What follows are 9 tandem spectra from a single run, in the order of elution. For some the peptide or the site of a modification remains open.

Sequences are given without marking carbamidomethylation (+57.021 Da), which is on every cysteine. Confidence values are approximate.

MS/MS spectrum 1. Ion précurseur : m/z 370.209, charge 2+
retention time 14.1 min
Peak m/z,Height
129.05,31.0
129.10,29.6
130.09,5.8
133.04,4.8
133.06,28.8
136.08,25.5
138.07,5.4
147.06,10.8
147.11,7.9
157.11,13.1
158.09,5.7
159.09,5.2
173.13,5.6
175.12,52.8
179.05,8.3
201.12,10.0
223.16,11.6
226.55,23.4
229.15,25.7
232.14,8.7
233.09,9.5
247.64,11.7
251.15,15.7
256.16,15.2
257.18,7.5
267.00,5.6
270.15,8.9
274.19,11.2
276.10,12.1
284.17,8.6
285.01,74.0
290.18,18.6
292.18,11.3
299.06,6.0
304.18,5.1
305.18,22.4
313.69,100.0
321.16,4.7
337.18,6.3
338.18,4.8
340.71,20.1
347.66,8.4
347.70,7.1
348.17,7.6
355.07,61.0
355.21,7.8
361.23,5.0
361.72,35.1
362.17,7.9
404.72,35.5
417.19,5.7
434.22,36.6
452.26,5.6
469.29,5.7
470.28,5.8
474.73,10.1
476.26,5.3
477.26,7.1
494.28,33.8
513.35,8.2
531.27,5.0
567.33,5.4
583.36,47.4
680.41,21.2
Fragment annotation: nothing assigned
Peptide: none found

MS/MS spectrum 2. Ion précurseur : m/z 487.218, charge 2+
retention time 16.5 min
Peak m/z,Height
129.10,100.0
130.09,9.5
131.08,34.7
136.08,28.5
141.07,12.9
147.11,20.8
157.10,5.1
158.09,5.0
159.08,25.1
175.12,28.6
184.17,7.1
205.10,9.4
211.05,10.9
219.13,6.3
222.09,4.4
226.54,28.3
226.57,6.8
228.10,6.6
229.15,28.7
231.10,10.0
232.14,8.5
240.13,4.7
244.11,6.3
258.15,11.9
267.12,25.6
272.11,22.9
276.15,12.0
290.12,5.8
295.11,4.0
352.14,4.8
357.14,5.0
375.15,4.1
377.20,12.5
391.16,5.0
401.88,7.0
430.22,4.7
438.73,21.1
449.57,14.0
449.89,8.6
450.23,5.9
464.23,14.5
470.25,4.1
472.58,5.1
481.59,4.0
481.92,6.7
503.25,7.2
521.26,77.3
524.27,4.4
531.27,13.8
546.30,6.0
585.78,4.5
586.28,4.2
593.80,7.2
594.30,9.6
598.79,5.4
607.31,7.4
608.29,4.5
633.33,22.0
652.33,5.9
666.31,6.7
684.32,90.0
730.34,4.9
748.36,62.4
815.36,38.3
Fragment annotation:
147.11 → y1 +K
276.15 → y2 +E
377.20 → y3 +T
464.23 → y4 +S
521.26 → y5 +G
684.32 → y6 +Y
815.36 → y7 +M
159.08 → b2 +GT
290.12 → b3 +M
129.10 → y1-18
130.09 → y1-17
258.15 → y2-18
503.25 → y5-18
666.31 → y6-18
141.07 → b2-18
272.11 → b3-18
131.08 → a2
231.10 → int(TE)
267.12 → int(MY-28)
295.11 → int(MY)
352.14 → int(MYG)
375.15 → int(GSTE)
136.08 → imm(Y)
Peptide: GTMYGSTEK [99%]
Modifications: none | Elemental formula: C40H64N10O16S | Calculated monoisotopic mass: 972.4222 Da

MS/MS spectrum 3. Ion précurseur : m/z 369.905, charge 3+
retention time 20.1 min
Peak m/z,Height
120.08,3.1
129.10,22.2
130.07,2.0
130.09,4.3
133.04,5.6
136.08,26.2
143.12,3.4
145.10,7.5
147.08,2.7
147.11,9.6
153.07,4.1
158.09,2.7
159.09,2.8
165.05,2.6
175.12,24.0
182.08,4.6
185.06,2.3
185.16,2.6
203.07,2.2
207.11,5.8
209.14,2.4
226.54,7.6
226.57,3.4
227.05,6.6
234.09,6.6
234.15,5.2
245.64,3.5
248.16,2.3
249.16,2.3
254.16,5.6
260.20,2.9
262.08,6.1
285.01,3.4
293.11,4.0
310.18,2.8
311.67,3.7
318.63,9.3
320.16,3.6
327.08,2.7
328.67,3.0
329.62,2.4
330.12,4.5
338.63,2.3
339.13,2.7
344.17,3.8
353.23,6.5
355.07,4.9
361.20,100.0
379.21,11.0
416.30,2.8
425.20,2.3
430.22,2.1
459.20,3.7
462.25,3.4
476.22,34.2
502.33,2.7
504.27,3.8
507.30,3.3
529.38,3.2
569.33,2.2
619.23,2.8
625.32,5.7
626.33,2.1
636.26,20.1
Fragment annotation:
147.11 → y1 +K
416.30 → y3 +IR
529.38 → y4 +I
254.16 → b2 +RP
353.23 → b3 +V
129.10 → y1-18
130.09 → y1-17
Peptide: RPVPEIIRK [55%]

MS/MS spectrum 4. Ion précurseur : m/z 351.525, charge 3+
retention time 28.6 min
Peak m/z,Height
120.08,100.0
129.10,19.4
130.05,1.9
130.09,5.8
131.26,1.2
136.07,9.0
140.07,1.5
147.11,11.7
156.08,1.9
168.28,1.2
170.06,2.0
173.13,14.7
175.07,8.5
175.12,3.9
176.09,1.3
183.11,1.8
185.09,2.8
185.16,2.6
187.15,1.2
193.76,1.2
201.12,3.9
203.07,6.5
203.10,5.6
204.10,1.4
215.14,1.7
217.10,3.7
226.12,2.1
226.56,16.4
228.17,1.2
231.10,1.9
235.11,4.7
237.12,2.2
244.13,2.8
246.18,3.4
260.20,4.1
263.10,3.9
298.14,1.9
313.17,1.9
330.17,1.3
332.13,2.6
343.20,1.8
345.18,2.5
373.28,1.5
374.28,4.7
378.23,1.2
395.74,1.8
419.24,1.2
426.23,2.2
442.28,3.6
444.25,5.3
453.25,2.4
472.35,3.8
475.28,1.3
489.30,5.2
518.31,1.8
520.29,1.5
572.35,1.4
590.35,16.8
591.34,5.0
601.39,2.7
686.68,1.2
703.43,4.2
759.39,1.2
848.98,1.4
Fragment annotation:
147.11 → y1 +K
246.18 → y2 +V
374.28 → y3 +K
489.30 → y4 +D
590.35 → y5 +T
703.43 → y6 +L
395.74 → y7(2+) +S
453.25 → y8(2+) +D
263.10 → b2 +FD
129.10 → y1-18
130.09 → y1-17
444.25 → y8-18(2+)
332.13 → b3-18
235.11 → a2
173.13 → int(SL-28)
175.07 → int(DS-28)
183.11 → int(SL-18)
201.12 → int(SL)
203.07 → int(DS)
215.14 → int(LT)
244.13 → int(DK)
345.18 → int(TDK)
120.08 → imm(F)
Peptide: FDSLTDKVK [99%]
Modifications: none | Elemental formula: C47H77N11O16 | Calculated monoisotopic mass: 1051.5550 Da

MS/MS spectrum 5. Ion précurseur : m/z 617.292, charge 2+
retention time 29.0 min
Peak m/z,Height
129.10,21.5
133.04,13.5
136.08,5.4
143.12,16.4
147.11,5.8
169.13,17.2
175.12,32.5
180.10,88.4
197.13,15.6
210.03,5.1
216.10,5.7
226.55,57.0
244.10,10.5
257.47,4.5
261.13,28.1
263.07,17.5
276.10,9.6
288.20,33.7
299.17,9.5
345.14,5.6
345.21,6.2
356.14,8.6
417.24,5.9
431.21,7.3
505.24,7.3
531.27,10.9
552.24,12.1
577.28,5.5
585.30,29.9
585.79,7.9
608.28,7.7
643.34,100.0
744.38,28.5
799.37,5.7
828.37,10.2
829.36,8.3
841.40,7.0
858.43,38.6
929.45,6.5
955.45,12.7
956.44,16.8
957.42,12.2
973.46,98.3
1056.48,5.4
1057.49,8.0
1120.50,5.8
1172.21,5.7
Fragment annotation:
175.12 → y1 +R
288.20 → y2 +I
417.24 → y3 +E
643.34 → y5 +PE
744.38 → y6 +T
858.43 → y7 +N
973.46 → y8 +D
1120.50 → y9 +M[+15.9949]
261.13 → b2 +LM[+15.9949]
841.40 → y7-17
955.45 → y8-18
956.44 → y8-17
552.24 → y9-17(2+)
197.13 → b2-64
216.10 → int(NT)
263.07 → int(M[+15.9949]D)
356.14 → int(PEE)
Peptide: LM[+15.9949]DNTPEEIR [99%]
Modifications: oxidation on M2 | Elemental formula: C50H84N14O20S | Calculated monoisotopic mass: 1232.5707 Da

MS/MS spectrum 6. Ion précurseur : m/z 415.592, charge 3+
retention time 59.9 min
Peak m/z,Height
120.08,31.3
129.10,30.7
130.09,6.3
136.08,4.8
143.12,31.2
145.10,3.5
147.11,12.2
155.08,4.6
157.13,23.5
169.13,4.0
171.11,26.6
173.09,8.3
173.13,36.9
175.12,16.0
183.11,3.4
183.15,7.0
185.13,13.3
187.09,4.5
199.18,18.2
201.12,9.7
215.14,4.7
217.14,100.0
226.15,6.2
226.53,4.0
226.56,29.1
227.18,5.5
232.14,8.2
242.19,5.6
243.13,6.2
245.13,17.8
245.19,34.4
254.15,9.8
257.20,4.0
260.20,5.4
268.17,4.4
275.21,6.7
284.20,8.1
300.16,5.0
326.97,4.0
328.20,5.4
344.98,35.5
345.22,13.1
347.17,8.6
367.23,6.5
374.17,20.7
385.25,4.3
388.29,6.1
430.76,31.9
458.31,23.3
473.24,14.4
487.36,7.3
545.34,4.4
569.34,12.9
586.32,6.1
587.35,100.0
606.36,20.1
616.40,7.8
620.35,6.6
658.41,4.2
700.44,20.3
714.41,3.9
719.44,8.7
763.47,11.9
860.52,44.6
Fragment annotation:
147.11 → y1 +K
275.21 → y2 +K
388.29 → y3 +L
487.36 → y4 +V
616.40 → y5 +E
763.47 → y6 +F
860.52 → y7 +P
430.76 → y7(2+)
185.13 → b2 +IA
385.25 → b4 +TV
129.10 → y1-18
130.09 → y1-17
257.20 → y2-18
268.17 → b3-18
367.23 → b4-18
157.13 → a2
374.17 → int(PFE)
473.24 → int(VPFE)
586.32 → int(PFEVL)
714.41 → int(PFEVLK)
120.08 → imm(F)
Peptide: IATVPFEVLKK [99%]
Modifications: none | Elemental formula: C60H101N13O15 | Calculated monoisotopic mass: 1243.7540 Da

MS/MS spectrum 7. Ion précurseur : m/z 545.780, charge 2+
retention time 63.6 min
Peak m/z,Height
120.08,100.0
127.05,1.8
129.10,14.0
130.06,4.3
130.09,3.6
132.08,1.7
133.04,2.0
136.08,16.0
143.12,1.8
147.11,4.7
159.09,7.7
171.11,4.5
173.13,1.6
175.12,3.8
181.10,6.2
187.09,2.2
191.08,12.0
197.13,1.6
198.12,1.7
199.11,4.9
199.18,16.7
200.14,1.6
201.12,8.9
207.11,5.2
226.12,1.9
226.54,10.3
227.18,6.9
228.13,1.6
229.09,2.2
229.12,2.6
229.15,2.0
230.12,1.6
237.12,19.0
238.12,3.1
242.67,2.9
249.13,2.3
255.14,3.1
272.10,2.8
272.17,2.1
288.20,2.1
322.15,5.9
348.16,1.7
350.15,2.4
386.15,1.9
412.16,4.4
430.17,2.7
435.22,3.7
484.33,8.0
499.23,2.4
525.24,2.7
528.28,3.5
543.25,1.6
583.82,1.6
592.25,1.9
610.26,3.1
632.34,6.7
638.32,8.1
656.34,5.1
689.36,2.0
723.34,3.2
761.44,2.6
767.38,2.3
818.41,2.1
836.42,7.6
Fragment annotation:
237.12 → y2 +FA
435.22 → y4 +PT
227.18 → b2 +IL
656.34 → b9
638.32 → b9-18
836.42 → b11-18
199.18 → a2
143.12 → int(LG-28)
171.11 → int(LG)
181.10 → int(PT-18)
199.11 → int(PT)
228.13 → int(LGG)
229.09 → int(GGGG)
249.13 → int(TF)
120.08 → imm(F)
Peptide: ILGGGGGGSPTFA [50%]

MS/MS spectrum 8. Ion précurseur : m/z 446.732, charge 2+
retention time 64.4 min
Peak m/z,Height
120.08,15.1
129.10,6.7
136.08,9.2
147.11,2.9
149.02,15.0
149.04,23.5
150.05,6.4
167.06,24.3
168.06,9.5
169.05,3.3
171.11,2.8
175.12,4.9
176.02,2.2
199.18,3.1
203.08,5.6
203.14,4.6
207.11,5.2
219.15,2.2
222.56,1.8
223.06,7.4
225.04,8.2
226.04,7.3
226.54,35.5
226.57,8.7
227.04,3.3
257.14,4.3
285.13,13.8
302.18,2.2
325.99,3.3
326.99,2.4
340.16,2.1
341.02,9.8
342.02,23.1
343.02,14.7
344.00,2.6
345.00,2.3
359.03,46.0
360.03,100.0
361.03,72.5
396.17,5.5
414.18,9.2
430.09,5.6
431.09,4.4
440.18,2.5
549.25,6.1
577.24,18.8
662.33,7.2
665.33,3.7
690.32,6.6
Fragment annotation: nothing assigned
Peptide: not identified

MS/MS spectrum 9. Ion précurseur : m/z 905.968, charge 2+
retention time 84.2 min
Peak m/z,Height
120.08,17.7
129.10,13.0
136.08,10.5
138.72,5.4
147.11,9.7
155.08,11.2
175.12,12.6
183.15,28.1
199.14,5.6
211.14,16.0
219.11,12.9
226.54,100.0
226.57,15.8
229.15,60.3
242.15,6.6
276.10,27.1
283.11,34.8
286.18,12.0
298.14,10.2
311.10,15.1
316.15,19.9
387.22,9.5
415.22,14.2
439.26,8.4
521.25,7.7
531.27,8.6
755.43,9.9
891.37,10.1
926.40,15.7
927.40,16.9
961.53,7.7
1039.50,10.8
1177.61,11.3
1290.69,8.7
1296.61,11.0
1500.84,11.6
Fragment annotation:
229.15 → y2 +PL
286.18 → y3 +G
961.53 → y9
1177.61 → y11 +DT
1290.69 → y12 +L
1500.84 → y14 +PL
311.10 → b2 +M[+15.9949]Y
521.25 → b4 +PL
211.14 → y2-18
283.11 → a2
439.26 → int(PLLD)
136.08 → imm(Y)
Peptide: M[+15.9949]YPLLDTSKPVTYGPL [90%]
Modifications: oxidation on M1 | Elemental formula: C84H131N17O25S | Calculated monoisotopic mass: 1809.9223 Da

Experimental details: The sample was obtained from Fervidobacterium changbaicum. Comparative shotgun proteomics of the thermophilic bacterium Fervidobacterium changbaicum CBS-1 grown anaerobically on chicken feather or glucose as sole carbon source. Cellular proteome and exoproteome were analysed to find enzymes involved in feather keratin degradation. Sample conditions: strain: CBS-1; genome: CP026721. The proteins underwent trypsin digestion. Instrument = Orbitrap Exploris 480.